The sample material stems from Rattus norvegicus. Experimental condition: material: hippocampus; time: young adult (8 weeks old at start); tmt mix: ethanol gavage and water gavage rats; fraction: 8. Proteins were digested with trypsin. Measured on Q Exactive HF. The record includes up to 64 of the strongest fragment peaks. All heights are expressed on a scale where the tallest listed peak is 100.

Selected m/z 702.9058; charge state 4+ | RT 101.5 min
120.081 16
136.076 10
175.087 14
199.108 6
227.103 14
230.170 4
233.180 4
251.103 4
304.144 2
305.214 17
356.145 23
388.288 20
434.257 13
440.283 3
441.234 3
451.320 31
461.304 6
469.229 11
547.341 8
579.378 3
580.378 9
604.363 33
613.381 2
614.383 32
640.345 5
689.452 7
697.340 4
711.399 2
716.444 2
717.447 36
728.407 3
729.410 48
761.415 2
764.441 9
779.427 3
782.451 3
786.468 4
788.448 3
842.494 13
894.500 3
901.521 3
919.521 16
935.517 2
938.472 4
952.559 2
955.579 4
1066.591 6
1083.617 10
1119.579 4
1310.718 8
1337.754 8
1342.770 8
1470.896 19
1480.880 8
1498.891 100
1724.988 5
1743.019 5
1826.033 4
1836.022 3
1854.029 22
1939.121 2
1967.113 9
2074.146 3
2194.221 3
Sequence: [TMTpro]-EIGLW[Oxidation]FK[TMTpro]PEELIDYK[TMTpro]
Probability correct: 90%
Error: +0.4 ppm
Matched intensity: 80%
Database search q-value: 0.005
Stretches of unproven order: P8-E9
Peaks accounted for: 451.320 = y1 | 614.383 = y2 | 729.410 = y3 | 842.494 = y4 | 955.579 = y5 | 1310.718 = y8 | 1743.019 = y9 | 434.257 = b1 | 547.341 = b2 | 604.363 = b3 | 717.447 = b4 | 919.521 = b5 | 1066.591 = b6 | 1498.891 = b7 | 1724.988 = b9 | 1854.029 = b10 | 1967.113 = b11 | 711.399 = y3-H2O | 2074.146 = y11-H2O | 1480.880 = b7-H2O | 1836.022 = b10-H2O | 689.452 = a4 | 1470.896 = a7 | 1826.033 = a10 | 1939.121 = a11 | 199.108 = internal PE-CO | 227.103 = internal PE | 356.145 = internal PEE | 469.229 = internal PEEL | 580.378 = internal FK[TMTpro] | 697.340 = internal PEELID | 782.451 = internal W[Oxidation]FK[TMTpro] | 788.448 = internal K[TMTpro]PEE | 120.081 = immonium F | 136.076 = immonium Y | 305.214 = cleaved tag